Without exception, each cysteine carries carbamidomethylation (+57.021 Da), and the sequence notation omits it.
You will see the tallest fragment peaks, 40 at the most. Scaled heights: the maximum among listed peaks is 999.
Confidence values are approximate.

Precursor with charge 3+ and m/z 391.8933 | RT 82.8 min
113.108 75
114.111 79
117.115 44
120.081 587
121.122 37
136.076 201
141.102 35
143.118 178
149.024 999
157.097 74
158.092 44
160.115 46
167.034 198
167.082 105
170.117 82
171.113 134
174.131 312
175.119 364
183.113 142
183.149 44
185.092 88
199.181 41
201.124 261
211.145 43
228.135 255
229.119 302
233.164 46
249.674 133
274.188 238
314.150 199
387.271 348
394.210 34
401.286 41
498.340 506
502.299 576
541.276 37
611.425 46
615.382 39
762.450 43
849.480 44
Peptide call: LNPSFLDLVR
Estimated confidence: 99%
Chemical formula: C54H88N14O15
Explained intensity: 37%
Backbone bonds with an ion: 8 of 9
Species: Homo sapiens
Neutral mass: 1172.658 Da
Peak labels:
113.108 75 ?
114.111 79 ?
117.115 44 ?
120.081 587 immonium F
121.122 37 ?
136.076 201 ?
141.102 35 ?
143.118 178 ?
149.024 999 ?
157.097 74 ?
158.092 44 y1-NH3
160.115 46 ?
167.034 198 ?
167.082 105 ?
170.117 82 ?
171.113 134 ?
174.131 312 ?
175.119 364 y1
183.113 142 ?
183.149 44 ?
185.092 88 ?
199.181 41 ?
201.124 261 ?
211.145 43 ?
228.135 255 b2
229.119 302 ?
233.164 46 ?
249.674 133 ?
274.188 238 y2
314.150 199 ?
387.271 348 y3
394.210 34 b4-H2O
401.286 41 ?
498.340 506 ?
502.299 576 y4
541.276 37 b5-H2O
611.425 46 ?
615.382 39 y5
762.450 43 y6
849.480 44 y7

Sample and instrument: The biological source of the sample is Homo sapiens. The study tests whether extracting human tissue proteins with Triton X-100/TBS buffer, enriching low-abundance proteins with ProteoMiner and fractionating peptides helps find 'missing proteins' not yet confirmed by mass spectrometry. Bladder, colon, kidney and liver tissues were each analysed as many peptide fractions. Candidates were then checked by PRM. Sample conditions: material: kidney tissue; method: LC-MS/MS, Q Exactive HF. Digestion was done with trypsin. Fragmentation was carried out by HCD.